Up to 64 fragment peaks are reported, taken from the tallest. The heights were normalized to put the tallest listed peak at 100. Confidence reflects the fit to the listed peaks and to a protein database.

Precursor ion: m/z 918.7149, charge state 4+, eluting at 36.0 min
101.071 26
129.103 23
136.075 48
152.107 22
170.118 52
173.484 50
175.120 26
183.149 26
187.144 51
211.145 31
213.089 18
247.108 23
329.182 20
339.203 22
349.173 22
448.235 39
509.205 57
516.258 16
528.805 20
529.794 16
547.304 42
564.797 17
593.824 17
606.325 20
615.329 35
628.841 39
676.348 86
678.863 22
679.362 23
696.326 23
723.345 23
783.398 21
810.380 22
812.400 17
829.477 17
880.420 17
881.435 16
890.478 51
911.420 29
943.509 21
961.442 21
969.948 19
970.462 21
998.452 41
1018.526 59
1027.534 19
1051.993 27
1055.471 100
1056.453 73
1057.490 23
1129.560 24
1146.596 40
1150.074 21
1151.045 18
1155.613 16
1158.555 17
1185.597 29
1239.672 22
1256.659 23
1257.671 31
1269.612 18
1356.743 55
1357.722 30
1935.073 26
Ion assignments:
y5	676.348
y10	1356.743
y6	890.478
Y immonium	136.075
y4	547.304
y8	1146.596
y3	448.235
y1	175.120
Q immonium	101.071
y8-NH3	1129.560
y10 2+ isotope	679.362
b2-H2O	247.108
internal PLQ	339.203
y10 2+	678.863
b17-NH3 2+	961.442
b17 2+	969.948
y8-H2O 2+	564.797
b20 2+	1158.555
Possible identities: {"YTLC(cam)SDNHGIKPPTPEQYLTPLQQK(hib)EVC(cam)IR": "uncertain"}
Neutral mass: 3670.830 Da

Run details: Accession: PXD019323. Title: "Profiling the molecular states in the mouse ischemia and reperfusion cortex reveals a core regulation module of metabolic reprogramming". Material from Mus musculus was analysed. Digest: trypsin. Peptides were fragmented with HCD and the spectra were recorded on Q Exactive Plus.